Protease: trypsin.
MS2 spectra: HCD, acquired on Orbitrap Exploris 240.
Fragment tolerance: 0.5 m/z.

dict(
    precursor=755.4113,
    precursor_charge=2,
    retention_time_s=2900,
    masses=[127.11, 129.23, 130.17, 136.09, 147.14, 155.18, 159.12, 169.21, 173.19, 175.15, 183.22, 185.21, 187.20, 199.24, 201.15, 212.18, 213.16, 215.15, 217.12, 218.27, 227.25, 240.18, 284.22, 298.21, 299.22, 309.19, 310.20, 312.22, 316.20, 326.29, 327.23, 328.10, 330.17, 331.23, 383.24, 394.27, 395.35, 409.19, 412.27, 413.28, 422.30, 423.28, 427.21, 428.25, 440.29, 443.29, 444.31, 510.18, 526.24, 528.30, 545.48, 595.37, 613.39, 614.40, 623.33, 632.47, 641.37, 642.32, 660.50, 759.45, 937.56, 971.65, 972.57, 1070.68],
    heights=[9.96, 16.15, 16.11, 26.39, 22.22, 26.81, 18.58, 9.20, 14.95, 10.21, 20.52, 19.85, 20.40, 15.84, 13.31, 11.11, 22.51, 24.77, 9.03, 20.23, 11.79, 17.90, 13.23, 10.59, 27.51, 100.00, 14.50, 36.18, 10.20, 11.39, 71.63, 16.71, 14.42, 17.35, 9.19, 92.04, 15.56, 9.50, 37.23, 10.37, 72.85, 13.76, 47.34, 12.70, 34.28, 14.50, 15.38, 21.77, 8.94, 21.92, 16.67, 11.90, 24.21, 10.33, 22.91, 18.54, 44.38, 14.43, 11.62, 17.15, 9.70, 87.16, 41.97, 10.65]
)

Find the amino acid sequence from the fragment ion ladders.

For precursor m/z 755.4113 and charge 2+: neutral mass 1508.808 Da.

y series, read from the C-terminus, starting from water plus a proton (19.018):
y1 147.14: +128.12 = K/Q
y2 218.27: +71.13 = A
y3 331.23: +112.96 = L/I
y4 444.31: +113.08 = L/I
y5 545.48: +101.17 = T
y6 660.50: +115.02 = D
y7 759.45: +98.95 = V
y9 971.65: +212.20 = maybe D + P, or L/I + V; order not shown
y10 1070.68: +99.03 = V
The last y ion falls 439.14 short of MH+, which corresponds to a stretch that the mass alone does not identify

Here is the b series, read from the N-terminus and starting from a proton (1.007):
b? 183.22: +182.21 = a stretch that the mass alone does not identify
b? 240.18: +56.96 = G
b? 327.23: +87.05 = S
b? 440.29: +113.06 = L/I

What the steps support is <gap 182.21>GSLV<gap 212.20>VDTLLA(K/Q); they leave the rest open. Mass does not tell L from I, so L stands for either.

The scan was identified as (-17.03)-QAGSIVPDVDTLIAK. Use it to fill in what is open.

Gap 182.21 -> (-17.03)-QA (182.069)
Gap 212.20 -> PD (212.080)
The peptide's calculated mass is 1508.809 Da.

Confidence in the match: 0.99
Identified fragments: y1-H2O at 129.23; y1 at 147.14; a2 at 155.18; b2 at 183.22; a3 at 212.18; y2 at 218.27; b3 at 240.18; a4 at 299.22; b4-H2O at 309.19; b4 at 327.23; y3 at 331.23; a5 at 412.27; b5-H2O at 422.30; b5 at 440.29; y4 at 444.31; y5 at 545.48; y6 at 660.50; y7 at 759.45; a10 at 937.56; y9 at 971.65; y9 13C at 972.57; y10 at 1070.68